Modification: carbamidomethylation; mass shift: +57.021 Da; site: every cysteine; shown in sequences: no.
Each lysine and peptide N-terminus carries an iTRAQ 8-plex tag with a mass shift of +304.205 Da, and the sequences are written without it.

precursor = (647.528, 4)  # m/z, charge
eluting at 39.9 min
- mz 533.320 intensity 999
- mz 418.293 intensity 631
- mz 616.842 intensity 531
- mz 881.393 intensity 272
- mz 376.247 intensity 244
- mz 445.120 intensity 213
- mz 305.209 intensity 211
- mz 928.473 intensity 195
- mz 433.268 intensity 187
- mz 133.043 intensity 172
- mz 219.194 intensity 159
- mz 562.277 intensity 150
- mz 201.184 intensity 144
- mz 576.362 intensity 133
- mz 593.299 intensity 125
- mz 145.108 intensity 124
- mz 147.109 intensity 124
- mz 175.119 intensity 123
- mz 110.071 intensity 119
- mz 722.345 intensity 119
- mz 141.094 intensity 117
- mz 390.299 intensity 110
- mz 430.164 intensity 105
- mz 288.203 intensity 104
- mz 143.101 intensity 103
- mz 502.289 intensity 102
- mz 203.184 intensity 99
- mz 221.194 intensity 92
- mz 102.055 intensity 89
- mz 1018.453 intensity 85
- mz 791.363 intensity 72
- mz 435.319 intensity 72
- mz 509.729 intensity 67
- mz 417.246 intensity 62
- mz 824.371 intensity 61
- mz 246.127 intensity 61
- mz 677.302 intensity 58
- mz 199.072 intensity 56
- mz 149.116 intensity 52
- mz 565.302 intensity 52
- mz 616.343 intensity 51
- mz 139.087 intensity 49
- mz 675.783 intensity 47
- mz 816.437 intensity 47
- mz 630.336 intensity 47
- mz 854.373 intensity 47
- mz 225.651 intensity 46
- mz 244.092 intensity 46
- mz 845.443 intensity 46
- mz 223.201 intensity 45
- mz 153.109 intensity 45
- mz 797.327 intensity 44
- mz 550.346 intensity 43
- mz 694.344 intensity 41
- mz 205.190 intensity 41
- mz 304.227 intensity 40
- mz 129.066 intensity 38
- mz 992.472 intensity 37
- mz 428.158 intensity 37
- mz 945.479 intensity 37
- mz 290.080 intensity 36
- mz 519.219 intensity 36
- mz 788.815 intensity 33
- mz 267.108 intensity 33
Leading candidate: AGCECLNESDEHGFDNCLR
Conf.: 0.99
Modifications: only the fixed ones
Molecular formula: C96[13C]7H159N32[15N]O39S3
Calculated monoisotopic mass: 2586.0840 Da
Intensity explained: 30%
Cleavages seen: 11 of 18
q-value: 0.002
Measured neutral mass: 2586.083 Da
Marked peaks:
| m/z | ion |
|---|---|
| 175.119 | y1 |
| 288.203 | y2 |
| 562.277 | y4 |
| 677.302 | y5 |
| 824.371 | y6 |
| 881.393 | y7 |
| 1018.453 | y8 |
| 509.729 | y8(2+) |
| 376.247 | b1 |
| 433.268 | b2 |
| 593.299 | b3 |
| 722.345 | b4 |
| 565.302 | a3 |
| 694.344 | a4 |
| 102.055 | immonium E |
| 110.071 | immonium H |
| 133.043 | immonium C(cam) |
| 305.209 | whole tag |

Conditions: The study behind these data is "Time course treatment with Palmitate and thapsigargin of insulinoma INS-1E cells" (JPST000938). This one is from Rattus rattus. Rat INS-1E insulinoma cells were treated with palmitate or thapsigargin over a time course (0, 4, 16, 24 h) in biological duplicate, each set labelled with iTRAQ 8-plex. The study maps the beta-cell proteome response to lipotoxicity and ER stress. Experimental condition: material: INS-1E insulinoma cells; strain: INS-1E. Proteolytic enzyme: trypsin. Fragmentation by HCD; spectra measured on LTQ Orbitrap Velos.